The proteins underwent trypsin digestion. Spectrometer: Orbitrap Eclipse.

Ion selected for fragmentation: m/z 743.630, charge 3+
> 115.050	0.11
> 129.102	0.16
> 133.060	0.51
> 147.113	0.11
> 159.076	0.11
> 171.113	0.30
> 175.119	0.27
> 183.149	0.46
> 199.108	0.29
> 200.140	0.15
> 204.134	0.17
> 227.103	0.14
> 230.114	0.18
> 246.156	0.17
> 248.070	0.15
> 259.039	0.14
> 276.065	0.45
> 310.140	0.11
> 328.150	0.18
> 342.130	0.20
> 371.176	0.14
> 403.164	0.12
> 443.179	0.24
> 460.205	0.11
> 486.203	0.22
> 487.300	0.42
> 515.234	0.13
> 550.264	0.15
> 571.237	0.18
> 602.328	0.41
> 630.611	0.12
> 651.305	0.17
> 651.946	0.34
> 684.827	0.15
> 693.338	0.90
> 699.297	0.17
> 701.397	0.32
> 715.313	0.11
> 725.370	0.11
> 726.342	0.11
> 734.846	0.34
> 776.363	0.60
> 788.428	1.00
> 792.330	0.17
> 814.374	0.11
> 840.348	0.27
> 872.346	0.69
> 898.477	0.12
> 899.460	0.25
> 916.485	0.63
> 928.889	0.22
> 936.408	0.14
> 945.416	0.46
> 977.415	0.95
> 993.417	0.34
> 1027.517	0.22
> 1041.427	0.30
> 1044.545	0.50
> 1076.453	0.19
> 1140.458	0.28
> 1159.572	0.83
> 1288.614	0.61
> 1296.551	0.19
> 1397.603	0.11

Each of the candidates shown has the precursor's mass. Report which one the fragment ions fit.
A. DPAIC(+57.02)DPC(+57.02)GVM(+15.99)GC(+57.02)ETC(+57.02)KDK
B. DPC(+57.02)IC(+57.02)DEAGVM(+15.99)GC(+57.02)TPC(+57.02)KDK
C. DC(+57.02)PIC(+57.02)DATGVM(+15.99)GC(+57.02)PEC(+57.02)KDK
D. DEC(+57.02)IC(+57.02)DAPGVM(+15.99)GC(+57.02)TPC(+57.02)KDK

Answer: C (DC(+57.02)PIC(+57.02)DATGVM(+15.99)GC(+57.02)PEC(+57.02)KDK). b and y ions matched: 3 for A, 6 for B, 14 for C and 2 for D.

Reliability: 0.99
Fragment assignments:
| m/z | ion |
|---|---|
| 147.113 | y1 |
| 550.264 | y4 |
| 776.363 | y6 |
| 993.417 | y8 |
| 1140.458 | y9 |
| 1296.551 | y11 |
| 1397.603 | y12 |
| 699.297 | y12++ |
| 792.330 | y14++ |
| 872.346 | y15++ |
| 928.889 | y16++ |
| 977.415 | y17++ |
| 651.946 | y17+++ |
| 276.065 | b2 |
| 486.203 | b4 |
| 129.102 | y1-H2O |
| 1076.453 | y9-CH4SO |
| 840.348 | y15-CH4SO++ |
| 945.416 | y17-CH4SO++ |
| 248.070 | a2 |
| 230.114 | int ATG |
| 371.176 | int C(+57.02)PI |